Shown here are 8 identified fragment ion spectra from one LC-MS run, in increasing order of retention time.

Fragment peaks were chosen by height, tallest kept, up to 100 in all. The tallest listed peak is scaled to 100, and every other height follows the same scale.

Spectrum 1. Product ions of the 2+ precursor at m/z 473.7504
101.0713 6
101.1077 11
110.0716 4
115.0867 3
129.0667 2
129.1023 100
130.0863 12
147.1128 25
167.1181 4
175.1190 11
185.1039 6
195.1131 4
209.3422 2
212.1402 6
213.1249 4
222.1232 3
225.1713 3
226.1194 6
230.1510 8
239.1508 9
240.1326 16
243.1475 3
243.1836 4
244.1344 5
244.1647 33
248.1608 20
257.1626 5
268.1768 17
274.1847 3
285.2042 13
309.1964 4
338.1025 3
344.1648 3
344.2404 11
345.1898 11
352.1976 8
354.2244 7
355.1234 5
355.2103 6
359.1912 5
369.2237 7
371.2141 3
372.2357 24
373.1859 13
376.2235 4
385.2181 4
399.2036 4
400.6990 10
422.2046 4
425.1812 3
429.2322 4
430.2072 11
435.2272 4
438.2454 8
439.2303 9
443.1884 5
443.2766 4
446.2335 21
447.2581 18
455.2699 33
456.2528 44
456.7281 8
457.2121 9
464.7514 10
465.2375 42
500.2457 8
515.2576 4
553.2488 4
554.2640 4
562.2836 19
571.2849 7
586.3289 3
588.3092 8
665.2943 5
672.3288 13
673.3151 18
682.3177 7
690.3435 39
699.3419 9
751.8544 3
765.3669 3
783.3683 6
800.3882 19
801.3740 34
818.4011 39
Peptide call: KQQDAQTK
Match confidence: 99%
Precursor error: -1.8 ppm; Intensity explained: 54%; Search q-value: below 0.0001; Precursor neutral mass: 945.486 Da
Peak identities:
y1-H2O	129.1023
parent-NH3++	465.2375
y7	818.4011
y6	690.3435
y7-NH3	801.3740
y1	147.1128
y2	248.1608
b7	800.3882
y5	562.2836
y4	447.2581
y6-NH3	673.3151
b2-NH3	240.1326
y6-H2O	672.3288
y1-NH3	130.0863
a1	101.1077
parent-H2O++	464.7514
b7++	400.6990
b6	699.3419
b2-H2O	239.1508
b4	500.2457
y2-H2O	230.1510
b5	571.2849
b6-NH3	682.3177
immonium Q	101.0713
b7-NH3	783.3683
y3-NH3	359.1912
internal QQDA	443.1884
b2	257.1626
b3	385.2181
y3	376.2235

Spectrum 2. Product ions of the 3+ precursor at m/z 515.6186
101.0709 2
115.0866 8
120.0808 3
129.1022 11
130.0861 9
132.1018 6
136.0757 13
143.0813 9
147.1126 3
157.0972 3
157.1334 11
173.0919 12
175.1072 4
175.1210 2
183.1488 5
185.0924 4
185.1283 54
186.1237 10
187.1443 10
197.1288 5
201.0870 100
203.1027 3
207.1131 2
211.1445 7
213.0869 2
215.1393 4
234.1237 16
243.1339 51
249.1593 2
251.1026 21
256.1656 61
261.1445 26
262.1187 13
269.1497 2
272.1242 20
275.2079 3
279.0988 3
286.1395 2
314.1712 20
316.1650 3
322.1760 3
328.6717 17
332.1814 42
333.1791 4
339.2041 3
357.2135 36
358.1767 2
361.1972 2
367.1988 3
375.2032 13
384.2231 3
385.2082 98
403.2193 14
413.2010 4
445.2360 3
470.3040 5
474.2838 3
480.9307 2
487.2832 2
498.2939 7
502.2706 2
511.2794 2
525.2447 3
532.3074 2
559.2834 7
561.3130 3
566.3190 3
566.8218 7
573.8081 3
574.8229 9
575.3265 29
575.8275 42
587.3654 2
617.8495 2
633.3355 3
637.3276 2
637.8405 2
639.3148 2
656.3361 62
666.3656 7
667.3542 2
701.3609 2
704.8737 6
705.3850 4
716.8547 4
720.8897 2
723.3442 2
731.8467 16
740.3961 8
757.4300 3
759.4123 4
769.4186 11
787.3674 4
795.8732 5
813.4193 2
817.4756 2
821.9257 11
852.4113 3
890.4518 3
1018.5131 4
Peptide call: NVGKKQMGDIIWR
Match confidence: 90%
Precursor error: +3.0 ppm; Intensity explained: 13%; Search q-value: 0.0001; Precursor neutral mass: 1543.834 Da
Peak identities:
b7-NH3++	385.2082
a2	186.1237
y11++	666.3656
y6	759.4123
y8	1018.5131
y7	890.4518
y9++	573.8081
y3	474.2838
y1	175.1210
y4	587.3654
immonium Q	101.0709
y2	361.1972
Probable second peptide in the scan: NFLPPESAR (2+, m/z 515.77): b2 262.1187, b3 375.2032, y5 559.2834, y6 656.3361, y7 769.4186

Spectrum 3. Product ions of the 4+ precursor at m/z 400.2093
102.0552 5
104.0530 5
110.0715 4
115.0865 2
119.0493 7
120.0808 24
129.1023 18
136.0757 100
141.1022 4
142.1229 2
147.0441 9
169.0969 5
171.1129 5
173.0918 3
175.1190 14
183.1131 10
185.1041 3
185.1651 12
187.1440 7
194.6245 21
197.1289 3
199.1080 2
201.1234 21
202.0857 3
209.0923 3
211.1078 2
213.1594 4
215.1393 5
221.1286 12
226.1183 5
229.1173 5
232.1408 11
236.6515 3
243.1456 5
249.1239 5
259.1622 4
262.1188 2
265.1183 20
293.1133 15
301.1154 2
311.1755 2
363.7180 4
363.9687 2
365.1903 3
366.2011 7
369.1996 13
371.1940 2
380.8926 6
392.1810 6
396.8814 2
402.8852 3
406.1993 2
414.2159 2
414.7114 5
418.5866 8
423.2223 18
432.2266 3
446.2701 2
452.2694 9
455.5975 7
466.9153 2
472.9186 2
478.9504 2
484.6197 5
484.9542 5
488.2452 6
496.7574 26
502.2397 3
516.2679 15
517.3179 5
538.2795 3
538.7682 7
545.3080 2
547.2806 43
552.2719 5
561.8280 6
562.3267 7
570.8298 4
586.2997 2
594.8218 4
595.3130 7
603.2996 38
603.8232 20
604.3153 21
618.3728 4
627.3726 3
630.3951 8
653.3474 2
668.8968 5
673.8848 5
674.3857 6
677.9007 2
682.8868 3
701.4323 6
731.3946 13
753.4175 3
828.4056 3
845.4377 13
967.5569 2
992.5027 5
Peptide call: YEVLTFNKSFHGR
Match confidence: 99%
Precursor error: +2.0 ppm; Intensity explained: 65%; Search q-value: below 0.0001; Precursor neutral mass: 1596.808 Da
Peak identities:
immonium Y	136.0757
y9++	547.2806
y5	603.2996
y8++	496.7574
immonium F	120.0808
internal EV-CO	201.1234
a2	265.1183
y10++	603.8232
y7++	423.2223
b2	293.1133
y4	516.2679
y1	175.1190
y7	845.4377
y3	369.1996
y6	731.3946
internal VL-CO	185.1651
internal TF-CO	221.1286
y2	232.1408
internal LT-CO	187.1440
y6++	366.2011
y9-NH3++	538.7682
y10-NH3++	595.3130
b3	392.1810
y8-NH3++	488.2452
internal EV	229.1173
y7-NH3++	414.7114
immonium E	102.0552
internal NK	243.1456
internal TF	249.1239
y8	992.5027
internal LT	215.1393
internal VL	213.1594
immonium H	110.0715
y10-H2O++	594.8218
y9+++	365.1903
internal LT-H2O	197.1289
y9-H2O++	538.2795
y10+++	402.8852
y7-NH3	828.4056
y3++	185.1041
internal FN	262.1188
internal EV-H2O	211.1078
y7-H2O++	414.2159

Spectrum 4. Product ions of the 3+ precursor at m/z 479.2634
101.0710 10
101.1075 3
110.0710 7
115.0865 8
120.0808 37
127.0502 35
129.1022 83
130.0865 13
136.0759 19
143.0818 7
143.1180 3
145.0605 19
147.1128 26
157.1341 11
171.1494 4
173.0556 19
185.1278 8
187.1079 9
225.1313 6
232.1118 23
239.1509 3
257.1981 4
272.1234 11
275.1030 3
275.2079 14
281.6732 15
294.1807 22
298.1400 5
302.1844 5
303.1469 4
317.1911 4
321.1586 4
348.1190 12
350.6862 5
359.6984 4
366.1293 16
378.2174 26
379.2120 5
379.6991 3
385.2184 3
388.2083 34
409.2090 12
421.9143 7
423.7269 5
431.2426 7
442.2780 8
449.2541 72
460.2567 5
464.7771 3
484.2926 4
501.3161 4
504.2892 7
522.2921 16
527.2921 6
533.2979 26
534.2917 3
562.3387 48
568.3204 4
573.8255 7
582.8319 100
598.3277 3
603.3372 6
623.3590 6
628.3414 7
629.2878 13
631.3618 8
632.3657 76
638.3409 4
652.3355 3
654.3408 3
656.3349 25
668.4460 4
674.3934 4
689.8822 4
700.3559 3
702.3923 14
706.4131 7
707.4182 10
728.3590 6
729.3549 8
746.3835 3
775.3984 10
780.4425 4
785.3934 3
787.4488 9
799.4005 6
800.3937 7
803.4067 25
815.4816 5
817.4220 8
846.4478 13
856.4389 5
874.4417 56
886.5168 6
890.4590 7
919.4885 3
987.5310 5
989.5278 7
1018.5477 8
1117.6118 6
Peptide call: GDVVREFALACKK
Match confidence: 99%
Precursor error: +2.1 ppm; Intensity explained: 64%; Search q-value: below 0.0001; Precursor neutral mass: 1434.768 Da
Peak identities:
y10++	582.8319
y1-H2O	129.1022
y11++	632.3657
y4	449.2541
b8	874.4417
y5	562.3387
immonium F	120.0808
y3	378.2174
y1	147.1128
y9++	533.2979
b6	656.3349
b7	803.4067
internal CK	232.1118
a2	145.0605
b2	173.0556
y5++	281.6732
y2	275.2079
a8	846.4478
y1-NH3	130.0865
b3	272.1234
internal AL-CO	157.1341
internal AL	185.1278
y10-H2O++	573.8255
y11+++	421.9143
y4-H2O	431.2426
a6	628.3414
b5	527.2921
y11-H2O++	623.3590
y4++	225.1313
y12+++	460.2567
b8-H2O	856.4389
b9	987.5310
y6++	317.1911
y2-H2O	257.1981
internal ACK	303.1469
y12++	689.8822
y7	780.4425
b7-H2O	785.3934
internal VRE	385.2184
immonium K	101.1075

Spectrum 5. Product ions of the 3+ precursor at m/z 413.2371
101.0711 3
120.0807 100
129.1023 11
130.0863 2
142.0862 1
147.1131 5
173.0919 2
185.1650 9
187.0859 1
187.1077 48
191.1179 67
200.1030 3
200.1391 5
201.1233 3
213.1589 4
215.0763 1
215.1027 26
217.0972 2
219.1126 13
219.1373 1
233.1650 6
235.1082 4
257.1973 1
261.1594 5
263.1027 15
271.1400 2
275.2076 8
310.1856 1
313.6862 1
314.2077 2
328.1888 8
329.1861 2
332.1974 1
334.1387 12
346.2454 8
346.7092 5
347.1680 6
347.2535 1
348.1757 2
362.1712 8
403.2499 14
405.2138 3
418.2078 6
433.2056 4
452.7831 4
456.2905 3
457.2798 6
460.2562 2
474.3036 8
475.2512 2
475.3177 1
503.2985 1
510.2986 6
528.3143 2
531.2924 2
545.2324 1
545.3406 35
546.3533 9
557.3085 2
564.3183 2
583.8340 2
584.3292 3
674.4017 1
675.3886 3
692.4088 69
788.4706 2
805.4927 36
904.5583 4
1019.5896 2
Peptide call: AFDVIFAQAKK
Match confidence: 99%
Precursor error: +2.3 ppm; Intensity explained: 92%; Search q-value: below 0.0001; Precursor neutral mass: 1236.689 Da
Peak identities:
immonium F	120.0807
y6	692.4088
a2	191.1179
internal DV-CO	187.1077
y7	805.4927
y5	545.3406
internal DV	215.1027
internal FD	263.1027
y7++	403.2499
b2	219.1126
b3	334.1387
y1-H2O	129.1023
internal VI-CO	185.1650
y3	346.2454
internal DVI	328.1888
y2	275.2076
y4	474.3036
internal FDV	362.1712
y9++	510.2986
internal IF-CO	233.1650
internal FAQA	418.2078
y4-NH3	457.2798
y1	147.1131
y6++	346.7092
internal AK	200.1391
internal IF	261.1594
y8++	452.7831
internal FD-CO	235.1082
y8	904.5583
b4	433.2056
internal VI	213.1589
internal AQ	200.1030
immonium Q	101.0711
y4-H2O	456.2905
y6-NH3	675.3886
a4	405.2138
y9	1019.5896
internal AQA	271.1400
y1-NH3	130.0863
y10++	583.8340
internal FDVI	475.2512
y5-NH3	528.3143
y7-NH3	788.4706
internal IFAQ	460.2562
internal IFA	332.1974
y2-H2O	257.1973

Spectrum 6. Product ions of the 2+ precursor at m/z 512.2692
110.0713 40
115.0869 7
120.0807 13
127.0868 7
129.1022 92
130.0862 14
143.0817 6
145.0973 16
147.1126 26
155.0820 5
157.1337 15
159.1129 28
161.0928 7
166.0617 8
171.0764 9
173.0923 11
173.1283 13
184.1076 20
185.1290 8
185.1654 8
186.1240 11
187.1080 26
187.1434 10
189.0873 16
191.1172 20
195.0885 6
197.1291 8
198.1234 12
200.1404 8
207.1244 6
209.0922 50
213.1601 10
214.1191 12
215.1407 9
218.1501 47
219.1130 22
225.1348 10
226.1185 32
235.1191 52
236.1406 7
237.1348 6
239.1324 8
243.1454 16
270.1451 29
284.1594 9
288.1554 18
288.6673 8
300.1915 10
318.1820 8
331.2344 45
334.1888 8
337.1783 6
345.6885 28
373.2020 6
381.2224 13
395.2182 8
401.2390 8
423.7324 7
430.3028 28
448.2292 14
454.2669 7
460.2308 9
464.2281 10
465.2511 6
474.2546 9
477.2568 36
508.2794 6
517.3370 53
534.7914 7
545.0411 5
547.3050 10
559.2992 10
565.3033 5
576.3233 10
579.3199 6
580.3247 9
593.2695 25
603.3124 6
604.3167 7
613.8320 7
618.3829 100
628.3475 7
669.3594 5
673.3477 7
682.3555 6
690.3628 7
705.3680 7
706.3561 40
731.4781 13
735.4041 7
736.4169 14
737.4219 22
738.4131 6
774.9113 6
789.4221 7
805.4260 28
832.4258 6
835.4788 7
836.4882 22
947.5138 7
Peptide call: AFVIETMGR
Match confidence: 90%
Precursor error: +1.9 ppm; Intensity explained: 11%; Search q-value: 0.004; Precursor neutral mass: 1022.524 Da
Peak identities:
y6	706.3561
y7	805.4260
y5	593.2695
b2	219.1130
a2	191.1172
immonium F	120.0807
y4	464.2281
b3	318.1820

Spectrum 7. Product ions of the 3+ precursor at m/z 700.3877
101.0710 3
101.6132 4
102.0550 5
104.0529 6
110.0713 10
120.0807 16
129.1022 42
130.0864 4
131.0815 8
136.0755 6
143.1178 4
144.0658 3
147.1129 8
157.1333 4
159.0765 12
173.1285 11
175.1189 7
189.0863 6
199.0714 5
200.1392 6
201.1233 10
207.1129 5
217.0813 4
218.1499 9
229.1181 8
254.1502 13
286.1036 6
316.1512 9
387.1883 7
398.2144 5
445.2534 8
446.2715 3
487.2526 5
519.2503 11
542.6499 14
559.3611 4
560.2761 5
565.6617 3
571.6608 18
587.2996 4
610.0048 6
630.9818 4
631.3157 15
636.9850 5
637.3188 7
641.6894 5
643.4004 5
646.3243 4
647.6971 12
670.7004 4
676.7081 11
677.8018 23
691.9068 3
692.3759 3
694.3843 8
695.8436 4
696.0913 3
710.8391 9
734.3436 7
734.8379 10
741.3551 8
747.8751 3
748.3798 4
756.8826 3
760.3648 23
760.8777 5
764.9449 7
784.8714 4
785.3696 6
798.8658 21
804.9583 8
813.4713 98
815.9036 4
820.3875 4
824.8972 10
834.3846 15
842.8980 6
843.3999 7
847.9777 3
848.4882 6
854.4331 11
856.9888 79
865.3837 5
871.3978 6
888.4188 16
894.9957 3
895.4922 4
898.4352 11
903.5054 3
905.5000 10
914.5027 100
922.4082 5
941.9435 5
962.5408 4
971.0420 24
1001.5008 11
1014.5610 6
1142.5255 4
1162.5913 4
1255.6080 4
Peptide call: ASLDSPENSKLRELLIASR
Match confidence: 99%
Precursor error: +1.4 ppm; Intensity explained: 46%; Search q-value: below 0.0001; Precursor neutral mass: 2098.141 Da
Peak identities:
y16++	914.5027
y14++	813.4713
y15++	856.9888
y17++	971.0420
b3-H2O	254.1502
b2	159.0765
y17+++	647.6971
internal SL-CO	173.1285
y18+++	676.7081
y16-H2O++	905.5000
internal SL	201.1233
internal SLD	316.1512
internal LD	229.1181
a2	131.0815
y14-NH3++	804.9583
parent-H2O+++	694.3843
y1	175.1189
y13++	764.9449
b4	387.1883
y18++	1014.5610
y16+++	610.0048
immonium E	102.0550
y11++	643.4004
y5	559.3611
y12-NH3++	691.9068
y15-H2O++	847.9777
y4	446.2715
Probable second peptide in the scan: RFRYANNDMADLEAKLQEADAAGAR (4+, m/z 699.84): y5 445.2534, y6 560.2761, y7 631.3157, y8 760.3648, y9 888.4188, y10 1001.5008

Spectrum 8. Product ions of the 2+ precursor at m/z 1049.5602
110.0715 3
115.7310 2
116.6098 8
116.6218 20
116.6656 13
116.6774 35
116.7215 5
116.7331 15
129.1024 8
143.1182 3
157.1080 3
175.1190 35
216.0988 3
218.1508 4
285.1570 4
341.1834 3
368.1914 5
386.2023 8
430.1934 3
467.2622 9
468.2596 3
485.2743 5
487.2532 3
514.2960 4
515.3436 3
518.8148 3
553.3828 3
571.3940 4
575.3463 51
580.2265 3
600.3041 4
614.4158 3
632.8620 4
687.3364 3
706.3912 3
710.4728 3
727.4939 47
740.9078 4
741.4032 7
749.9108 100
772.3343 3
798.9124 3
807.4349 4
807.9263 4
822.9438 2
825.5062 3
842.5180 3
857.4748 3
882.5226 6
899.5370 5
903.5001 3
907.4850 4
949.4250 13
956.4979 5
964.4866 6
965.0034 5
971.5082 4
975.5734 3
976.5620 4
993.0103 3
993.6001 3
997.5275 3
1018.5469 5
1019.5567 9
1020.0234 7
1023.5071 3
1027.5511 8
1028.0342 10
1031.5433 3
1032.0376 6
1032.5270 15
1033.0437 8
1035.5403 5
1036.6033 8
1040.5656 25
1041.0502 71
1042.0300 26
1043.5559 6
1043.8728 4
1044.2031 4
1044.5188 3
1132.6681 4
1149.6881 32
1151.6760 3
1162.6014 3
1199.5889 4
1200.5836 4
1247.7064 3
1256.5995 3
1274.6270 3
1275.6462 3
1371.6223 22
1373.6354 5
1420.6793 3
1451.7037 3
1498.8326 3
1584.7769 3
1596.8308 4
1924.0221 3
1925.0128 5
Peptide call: GINTVDSFDIHGDIVALRR
Match confidence: 99%
Precursor error: +4.4 ppm; Intensity explained: 64%; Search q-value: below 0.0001; Precursor neutral mass: 2097.106 Da
Peak identities:
y13++	749.9108
parent-NH3++	1041.0502
y10++	575.3463
y6	727.4939
y1	175.1190
y10	1149.6881
parent-H2O++	1040.5656
b13	1371.6223
b9	949.4250
y9-NH3	1019.5567
b5-H2O	467.2622
y9	1036.6033
b4	386.2023
y13-NH3++	741.4032
y17++	964.4866
y8-NH3	882.5226
b4-H2O	368.1914
b18 isotope	1925.0128
b5	485.2743
y8	899.5370
y16++	907.4850
y13-H2O++	740.9078
y11++	632.8620
y14++	807.4349
b11 isotope	1200.5836
b11	1199.5889
y10-NH3	1132.6681
y14-NH3	1596.8308
b3	285.1570
b6	600.3041
a2	143.1182
y12++	706.3912
b12	1256.5995
b7	687.3364
y1-H2O	157.1080
internal NT	216.0988
b18	1924.0221
y6-NH3	710.4728
internal NTVD	430.1934
y4	515.3436
immonium H	110.0715
y7-NH3	825.5062
y7	842.5180
y11-NH3	1247.7064
y13	1498.8326
y5	614.4158
b10-H2O	1044.5188
y14-NH3++	798.9124

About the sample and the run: The analysed material came from Akkermansia muciniphila ATCC BAA-835. Experimental condition: strain: MucT (ATCC BAA-835); material: cells; medium: basal medium; treatment: vehicle control; time: 21 h. Proteins were subjected to digestion with trypsin. The spectra come from Orbitrap Exploris 480, and fragmentation was by HCD.